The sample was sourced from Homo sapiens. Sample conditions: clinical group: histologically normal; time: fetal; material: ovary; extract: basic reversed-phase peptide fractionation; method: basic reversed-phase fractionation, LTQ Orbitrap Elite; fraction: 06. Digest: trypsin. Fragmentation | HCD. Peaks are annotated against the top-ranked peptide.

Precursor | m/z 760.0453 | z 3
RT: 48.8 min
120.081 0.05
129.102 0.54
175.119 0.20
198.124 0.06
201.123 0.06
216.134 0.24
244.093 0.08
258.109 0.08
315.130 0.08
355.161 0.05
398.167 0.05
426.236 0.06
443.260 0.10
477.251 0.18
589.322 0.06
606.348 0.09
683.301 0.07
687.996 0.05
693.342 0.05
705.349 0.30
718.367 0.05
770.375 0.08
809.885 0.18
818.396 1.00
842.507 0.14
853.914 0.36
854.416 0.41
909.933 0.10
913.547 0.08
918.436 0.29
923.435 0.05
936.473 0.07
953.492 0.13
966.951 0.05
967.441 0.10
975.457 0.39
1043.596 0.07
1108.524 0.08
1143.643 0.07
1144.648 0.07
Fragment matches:
* 175.119 = y1 +R
* 606.348 = y4 +FQR
* 953.492 = y7 +FAE
* 477.251 = y7^2+
* 705.349 = y12^2+
* 818.396 = y14^2+ +PE
* 853.914 = y15^2+ +A
* 918.436 = y16^2+ +E
* 975.457 = y17^2+ +N
* 693.342 = y18^3+ +K
* 201.123 = b2 +LS
* 443.260 = b4 +KN
* 589.322 = y4-NH3
* 718.367 = y5-NH3
* 936.473 = y7-NH3
* 1108.524 = y9-NH3
* 809.885 = y14-NH3^2+
* 966.951 = y17-NH3^2+
* 426.236 = b4-NH3
* 198.124 = internal SK-H2O
* 216.134 = internal SK
* 244.093 = internal NE
* 315.130 = internal NEA
* 355.161 = internal APEG
* 398.167 = internal PEGN
* 120.081 = imm. F
* 854.416 = y15^2+ M+1
Peptide: LSKNEAPEGNLGDFAEFQRR
Estimated probability: 90%
PTMs: none; Elemental formula: C98H152N30O33; Monoisotopic mass: 2277.1138 Da; Taxon: Homo sapiens; Order not fixed by the main ion series: L1-S2, P7-E8, G9-D13, F14-E16, F17-R19